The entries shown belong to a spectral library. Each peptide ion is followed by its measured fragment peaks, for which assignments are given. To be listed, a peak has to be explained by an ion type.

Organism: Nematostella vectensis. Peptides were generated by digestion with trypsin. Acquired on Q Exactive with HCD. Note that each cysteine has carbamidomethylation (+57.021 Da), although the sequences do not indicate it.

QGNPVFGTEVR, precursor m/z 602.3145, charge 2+
84.045 333 immonium E-H2O
87.056 320 immonium N
101.072 284 a(1)
102.056 161 immonium E
120.082 306 immonium F
158.093 154 a(2)
168.077 160 b(2)-H2O
169.061 221 b(2)-NH3
175.119 563 y(1)
186.088 367 b(2)
274.187 267 y(2)
282.121 198 b(3)-H2O
283.105 345 b(3)-NH3
300.131 243 b(3)
380.158 192 b(4)-NH3
452.747 144 y(8)²⁺
479.224 85 b(5)-NH3
561.302 619 y(5)
593.306 341 p-H2O²⁺
708.371 814 y(6)
807.437 82 y(7)
904.489 999 y(8)
ID confidence: 99%